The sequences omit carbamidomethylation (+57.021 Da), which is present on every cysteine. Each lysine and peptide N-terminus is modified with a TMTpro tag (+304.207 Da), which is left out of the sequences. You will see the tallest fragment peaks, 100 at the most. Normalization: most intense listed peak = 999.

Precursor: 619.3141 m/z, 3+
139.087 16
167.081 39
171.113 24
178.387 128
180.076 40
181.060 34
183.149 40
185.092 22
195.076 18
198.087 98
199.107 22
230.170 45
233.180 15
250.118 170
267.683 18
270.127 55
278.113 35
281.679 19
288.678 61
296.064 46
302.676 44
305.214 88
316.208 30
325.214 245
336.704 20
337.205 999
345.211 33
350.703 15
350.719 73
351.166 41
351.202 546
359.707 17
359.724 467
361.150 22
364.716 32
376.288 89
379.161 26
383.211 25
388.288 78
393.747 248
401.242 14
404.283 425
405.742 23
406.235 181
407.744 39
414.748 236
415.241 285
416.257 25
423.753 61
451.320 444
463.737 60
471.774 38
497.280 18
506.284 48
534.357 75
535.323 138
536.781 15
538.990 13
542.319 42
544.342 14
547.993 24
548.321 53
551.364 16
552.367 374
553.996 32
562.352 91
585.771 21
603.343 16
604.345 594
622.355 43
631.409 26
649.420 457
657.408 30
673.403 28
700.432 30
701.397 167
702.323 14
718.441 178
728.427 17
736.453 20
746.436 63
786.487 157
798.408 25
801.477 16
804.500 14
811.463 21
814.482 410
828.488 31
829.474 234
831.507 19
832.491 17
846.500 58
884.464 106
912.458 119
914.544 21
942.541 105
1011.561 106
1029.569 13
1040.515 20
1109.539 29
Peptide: VMS[+79.9663]PLQS[+79.9663]PTK
Match probability: 0.99
Alternatives: none found
Modifications: phosphorylation on S3 and phosphorylation on S7; Theoretical neutral mass: 1854.9213 Da; Error: -0.4 ppm; Share of listed intensity explained: 49%; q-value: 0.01; Protein match: Pleckstrin homology domain-containing family A member 7 (Plekha7, Q3UIL6)
Labelled peaks:
451.320  y1
552.367  y2
649.420  y3
325.214  y3 2+
404.283  b1
535.323  b2
702.323  b3
912.458  b5
1040.515  b6
534.357  y2-H2O
267.683  y2-H2O 2+
631.409  y3-H2O
316.208  y3-H2O 2+
718.441  y4-H3PO4
798.408  y4-H2O
359.724  y4-H3PO4 2+
846.500  y5-H3PO4
423.753  y5-H3PO4 2+
463.737  y5-H2O 2+
604.345  b3-H3PO4
701.397  b4-H3PO4
814.482  b5-H3PO4
942.541  b6-H3PO4
1109.539  b7-H3PO4
376.288  a1
884.464  a5
171.113  internal PT-CO
199.107  internal PT
296.064  internal QS[+79.9663]
305.214  whole tag

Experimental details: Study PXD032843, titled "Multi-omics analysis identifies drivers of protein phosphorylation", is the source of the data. The sample comes from Mus musculus. Recorded for this sample: strain: Collaborative Cross strains (mixed in multiplex); material: kidney; treatment: fasted 6 hours; extract: Fe-NTA phosphopeptide enrichment; multiplexed samples: male and female mice of 58 Collaborative Cross strains plus pooled reference. The proteins were cleaved with trypsin. MS/MS fragmentation: HCD.